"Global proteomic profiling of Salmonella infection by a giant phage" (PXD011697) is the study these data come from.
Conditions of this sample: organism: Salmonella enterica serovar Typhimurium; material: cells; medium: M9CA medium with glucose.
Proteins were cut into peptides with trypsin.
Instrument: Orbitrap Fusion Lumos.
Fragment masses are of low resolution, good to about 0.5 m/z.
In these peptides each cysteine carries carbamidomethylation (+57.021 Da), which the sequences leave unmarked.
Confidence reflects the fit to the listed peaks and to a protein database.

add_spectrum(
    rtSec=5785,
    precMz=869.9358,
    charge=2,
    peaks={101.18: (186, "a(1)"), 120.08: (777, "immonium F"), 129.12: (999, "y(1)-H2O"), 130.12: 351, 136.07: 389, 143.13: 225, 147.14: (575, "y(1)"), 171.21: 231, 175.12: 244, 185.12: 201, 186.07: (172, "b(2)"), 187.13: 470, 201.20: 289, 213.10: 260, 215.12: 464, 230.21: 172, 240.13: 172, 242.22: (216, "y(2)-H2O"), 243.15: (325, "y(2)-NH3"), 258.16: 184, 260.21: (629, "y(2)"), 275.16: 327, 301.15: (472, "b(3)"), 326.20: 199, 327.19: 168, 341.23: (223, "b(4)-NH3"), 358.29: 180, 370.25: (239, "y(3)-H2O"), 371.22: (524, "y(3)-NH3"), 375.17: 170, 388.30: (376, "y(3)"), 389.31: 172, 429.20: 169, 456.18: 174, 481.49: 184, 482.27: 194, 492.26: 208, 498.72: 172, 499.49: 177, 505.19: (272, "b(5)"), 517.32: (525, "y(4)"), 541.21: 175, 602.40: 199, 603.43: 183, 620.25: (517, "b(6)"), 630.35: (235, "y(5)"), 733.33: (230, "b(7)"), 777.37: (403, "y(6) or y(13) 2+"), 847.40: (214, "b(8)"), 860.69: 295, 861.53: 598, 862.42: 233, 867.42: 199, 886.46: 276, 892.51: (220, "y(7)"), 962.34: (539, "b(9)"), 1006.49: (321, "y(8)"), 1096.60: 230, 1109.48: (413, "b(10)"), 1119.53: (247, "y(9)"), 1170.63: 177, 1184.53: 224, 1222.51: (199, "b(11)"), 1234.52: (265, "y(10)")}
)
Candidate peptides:
1. KGDGFDLNDFLEQLK (very strong)
PTMs: none
Elemental formula: C78H119N19O26
Precursor error: -0.2 ppm
Matched intensity: 54%
Precursor neutral mass: 1737.857 Da
Order not fixed by the main ion series: K1-G2, G4-F5